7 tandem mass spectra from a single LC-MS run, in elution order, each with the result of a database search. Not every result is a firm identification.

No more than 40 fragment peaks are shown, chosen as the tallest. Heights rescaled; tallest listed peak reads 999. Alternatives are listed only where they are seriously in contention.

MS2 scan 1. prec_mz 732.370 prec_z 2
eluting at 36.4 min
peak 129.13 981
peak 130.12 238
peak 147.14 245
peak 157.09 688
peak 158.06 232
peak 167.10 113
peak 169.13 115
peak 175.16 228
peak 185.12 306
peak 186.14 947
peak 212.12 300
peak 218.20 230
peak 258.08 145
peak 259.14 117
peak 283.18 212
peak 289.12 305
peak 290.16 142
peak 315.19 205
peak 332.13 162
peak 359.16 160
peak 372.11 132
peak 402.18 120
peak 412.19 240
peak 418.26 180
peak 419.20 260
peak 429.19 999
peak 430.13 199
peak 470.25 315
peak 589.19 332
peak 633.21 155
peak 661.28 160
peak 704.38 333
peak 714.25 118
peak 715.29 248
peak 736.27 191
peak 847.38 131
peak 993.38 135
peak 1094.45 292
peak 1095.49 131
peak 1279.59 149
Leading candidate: AIGKTEQFC(+57.02)PNAK (0.99)
Backbone bonds with an ion: 9 of 12
Taxon: Escherichia coli
Interpreted peaks: y1-H2O = 129.13 | y1 = 147.14 | a2 = 157.09 | b2-H2O = 167.10 | b2 = 185.12 | y2 = 218.20 | y3-NH3 = 315.19 | y3 = 332.13 | y4-NH3 = 412.19 | y4 = 429.19 | y4 iso1 = 430.13 | y5 = 589.19 | y6 = 736.27 | a8 or y7-NH3 = 847.38 | y8 = 993.38 | y9 = 1094.45 | y9 iso1 = 1095.49 | y11 = 1279.59

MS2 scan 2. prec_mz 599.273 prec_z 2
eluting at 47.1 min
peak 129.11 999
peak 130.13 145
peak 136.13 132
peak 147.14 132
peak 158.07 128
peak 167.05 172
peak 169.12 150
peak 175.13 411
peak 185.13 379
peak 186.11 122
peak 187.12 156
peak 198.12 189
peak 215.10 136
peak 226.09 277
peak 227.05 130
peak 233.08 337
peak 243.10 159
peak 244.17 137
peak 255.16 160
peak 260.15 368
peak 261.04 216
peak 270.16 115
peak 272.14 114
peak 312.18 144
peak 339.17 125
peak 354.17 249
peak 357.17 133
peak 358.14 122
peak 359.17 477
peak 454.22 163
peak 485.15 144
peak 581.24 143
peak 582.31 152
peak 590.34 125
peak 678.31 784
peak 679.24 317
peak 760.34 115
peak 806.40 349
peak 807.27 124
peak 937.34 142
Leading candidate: EMMKGFDSPR (0.99)
Backbone bonds with an ion: 6 of 9
Taxon: Escherichia coli
Interpreted peaks: y1-NH3 = 158.07 | y1 = 175.13 | a2 = 233.08 | b2-H2O = 243.10 | y2-NH3 = 255.16 | b2 = 261.04 | y2 = 272.14 | y3 = 359.17 | parent-H2O++ = 590.34 | y6 = 678.31 | y6 iso1 = 679.24 | y7 = 806.40 | y7 iso1 = 807.27 | y8 = 937.34

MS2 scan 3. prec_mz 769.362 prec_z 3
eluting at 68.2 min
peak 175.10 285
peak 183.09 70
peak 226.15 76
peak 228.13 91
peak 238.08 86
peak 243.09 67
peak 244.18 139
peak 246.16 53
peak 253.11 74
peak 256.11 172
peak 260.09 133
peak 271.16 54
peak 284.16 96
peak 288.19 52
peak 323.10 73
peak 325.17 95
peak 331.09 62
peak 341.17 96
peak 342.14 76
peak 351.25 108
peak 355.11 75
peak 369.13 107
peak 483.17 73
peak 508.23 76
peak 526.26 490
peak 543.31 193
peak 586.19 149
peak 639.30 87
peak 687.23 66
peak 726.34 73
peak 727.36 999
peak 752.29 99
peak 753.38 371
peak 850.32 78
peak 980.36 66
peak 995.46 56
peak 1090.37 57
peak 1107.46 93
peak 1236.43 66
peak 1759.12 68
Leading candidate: MQATATTLDHEQEYTPINSR (0.90)
Backbone bonds with an ion: 7 of 19
Taxon: Escherichia coli
Interpreted peaks: y1 = 175.10 | b2-NH3 = 243.09 | y2-H2O = 244.18 | b2 = 260.09 | b3 = 331.09 | y5 = 586.19 | y7 = 850.32 | y9-NH3 = 1090.37 | y9 = 1107.46 | y10 = 1236.43

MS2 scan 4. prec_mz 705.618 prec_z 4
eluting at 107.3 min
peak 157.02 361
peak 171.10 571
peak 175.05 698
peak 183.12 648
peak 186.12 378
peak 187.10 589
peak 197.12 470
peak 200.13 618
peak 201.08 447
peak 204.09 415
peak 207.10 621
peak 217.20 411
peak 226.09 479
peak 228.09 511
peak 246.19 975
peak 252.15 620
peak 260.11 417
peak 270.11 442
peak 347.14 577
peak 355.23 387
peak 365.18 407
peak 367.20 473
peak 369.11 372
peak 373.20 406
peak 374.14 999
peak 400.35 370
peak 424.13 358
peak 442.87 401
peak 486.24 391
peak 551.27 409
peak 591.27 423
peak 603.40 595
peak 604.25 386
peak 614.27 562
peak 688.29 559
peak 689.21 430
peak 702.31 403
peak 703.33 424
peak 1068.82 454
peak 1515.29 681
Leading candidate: MKLYNLKDHNEQVSFAQAVTQGLGK (0.90)
Backbone bonds with an ion: 6 of 24
Taxon: Escherichia coli
Interpreted peaks: y2-H2O = 186.12 | b3++ or y2-NH3 = 187.10 | y2 = 204.09 | b2 = 260.11 | b3-H2O = 355.23 | b3 = 373.20 | y4 = 374.14 | y6 = 603.40 | y7 = 702.31

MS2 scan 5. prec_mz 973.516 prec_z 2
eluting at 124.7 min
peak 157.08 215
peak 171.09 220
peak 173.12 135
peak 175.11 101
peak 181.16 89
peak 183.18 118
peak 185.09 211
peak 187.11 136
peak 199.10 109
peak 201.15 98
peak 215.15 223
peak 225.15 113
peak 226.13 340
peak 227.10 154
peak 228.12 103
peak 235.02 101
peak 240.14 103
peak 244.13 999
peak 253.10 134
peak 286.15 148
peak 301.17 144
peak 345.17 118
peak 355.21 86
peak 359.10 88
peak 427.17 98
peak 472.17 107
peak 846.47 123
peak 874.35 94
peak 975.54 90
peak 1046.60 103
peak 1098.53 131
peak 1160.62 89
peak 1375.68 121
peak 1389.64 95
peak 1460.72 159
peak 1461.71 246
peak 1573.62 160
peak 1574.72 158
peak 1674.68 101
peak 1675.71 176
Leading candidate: LADDGLDELRFSGVLTPK (0.90)
Backbone bonds with an ion: 6 of 17
Taxon: Escherichia coli
Interpreted peaks: a2 = 157.08 | b2 = 185.09 | y2-H2O = 226.13 | y2 = 244.13 | y3 = 345.17 | b5 = 472.17 | b10 = 1098.53 | b13 = 1389.64 | a14 = 1460.72

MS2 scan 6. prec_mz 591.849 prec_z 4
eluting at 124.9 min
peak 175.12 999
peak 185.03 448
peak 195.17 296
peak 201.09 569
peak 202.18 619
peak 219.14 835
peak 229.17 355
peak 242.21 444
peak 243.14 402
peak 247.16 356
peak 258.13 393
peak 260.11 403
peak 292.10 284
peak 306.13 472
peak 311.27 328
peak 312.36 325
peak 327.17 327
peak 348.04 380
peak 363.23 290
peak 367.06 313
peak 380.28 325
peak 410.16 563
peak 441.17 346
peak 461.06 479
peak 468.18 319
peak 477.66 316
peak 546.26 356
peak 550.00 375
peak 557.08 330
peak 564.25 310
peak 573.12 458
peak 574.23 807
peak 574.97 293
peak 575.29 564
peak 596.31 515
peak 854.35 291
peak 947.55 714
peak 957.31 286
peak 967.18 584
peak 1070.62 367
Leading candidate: TRPIQASLDLQALKQNLSIVR (0.90)
Backbone bonds with an ion: 6 of 20
Taxon: Escherichia coli
Interpreted peaks: y1 = 175.12 | b2 = 258.13 | a3 = 327.17 | b4 = 468.18 | b5 = 596.31 | y8 = 957.31 | y9 = 1070.62

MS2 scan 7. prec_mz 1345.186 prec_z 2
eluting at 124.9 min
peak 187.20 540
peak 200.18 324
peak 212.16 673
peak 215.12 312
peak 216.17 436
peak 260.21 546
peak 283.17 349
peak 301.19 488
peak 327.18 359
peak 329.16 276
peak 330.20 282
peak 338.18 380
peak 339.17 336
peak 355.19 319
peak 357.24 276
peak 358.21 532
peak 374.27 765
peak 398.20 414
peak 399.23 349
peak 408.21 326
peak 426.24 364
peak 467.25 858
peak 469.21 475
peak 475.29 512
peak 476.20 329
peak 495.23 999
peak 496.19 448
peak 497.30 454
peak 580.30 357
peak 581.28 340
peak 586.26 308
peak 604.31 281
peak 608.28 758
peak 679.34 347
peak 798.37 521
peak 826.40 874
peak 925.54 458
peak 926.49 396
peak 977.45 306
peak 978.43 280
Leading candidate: TLGTAAC(+57.02)PPYHIAFVIGGTSAETNLK (0.60) / another sequence or form (0.40)
Interpreted peaks: a2 = 187.20 | b2 = 215.12 | y2 = 260.21 | b4-H2O = 355.19 | y3-NH3 = 357.24 | y3 = 374.27 | b5-H2O = 426.24 | y4 = 475.29 | b6-H2O = 497.30 | y5 = 604.31 | y10 = 977.45

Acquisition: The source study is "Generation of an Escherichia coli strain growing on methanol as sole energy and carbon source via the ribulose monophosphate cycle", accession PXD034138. The sample was taken from Escherichia coli. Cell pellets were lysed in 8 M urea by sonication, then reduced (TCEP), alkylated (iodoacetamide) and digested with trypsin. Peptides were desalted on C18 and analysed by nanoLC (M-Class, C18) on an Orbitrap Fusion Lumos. Sample details: material: cells. The peptides come from proteins digested with trypsin. The peptides were measured on Orbitrap Fusion Lumos. Fragment m/z values are accurate only to about 0.5.